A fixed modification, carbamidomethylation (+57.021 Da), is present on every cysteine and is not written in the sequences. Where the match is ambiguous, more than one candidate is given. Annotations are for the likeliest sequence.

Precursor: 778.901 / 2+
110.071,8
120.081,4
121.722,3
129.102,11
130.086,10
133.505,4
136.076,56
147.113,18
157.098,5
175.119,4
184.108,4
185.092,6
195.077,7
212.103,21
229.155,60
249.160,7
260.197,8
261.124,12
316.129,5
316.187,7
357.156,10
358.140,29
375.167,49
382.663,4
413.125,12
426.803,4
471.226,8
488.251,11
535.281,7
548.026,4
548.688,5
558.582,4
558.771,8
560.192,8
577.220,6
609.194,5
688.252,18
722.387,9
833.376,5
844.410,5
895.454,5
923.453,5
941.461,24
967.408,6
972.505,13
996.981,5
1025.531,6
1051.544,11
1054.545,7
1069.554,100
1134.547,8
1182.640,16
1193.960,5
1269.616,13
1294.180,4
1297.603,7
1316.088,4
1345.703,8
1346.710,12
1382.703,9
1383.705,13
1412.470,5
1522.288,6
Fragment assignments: y1 (147.113); y2 (260.197); y8 (972.505); y9 (1069.554); y9^2 (535.281); y10 (1182.640); y11 (1345.703); b2 (212.103); b3 (375.167); b4 (488.251); b7 (833.376); b10 (1134.547); b11 (1297.603); y1-18 (129.102); y1-17 (130.086); y9-18 (1051.544); b2-17 (195.077); b3-18 (357.156); b3-17 (358.140); b4-17 (471.226); a2 (184.108); a11 (1269.616); internal PY (261.124); Imm-Y (136.076); y11 13C (1346.710)
Peptide candidates:
* NPYLPPETVTYLK + a sodium ion in place of a proton (+21.982 Da) (site open) [good]
Neutral mass: 1555.787 Da

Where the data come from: Proteins were proteolysed with trypsin. Tandem mass spectra were obtained on Q Exactive.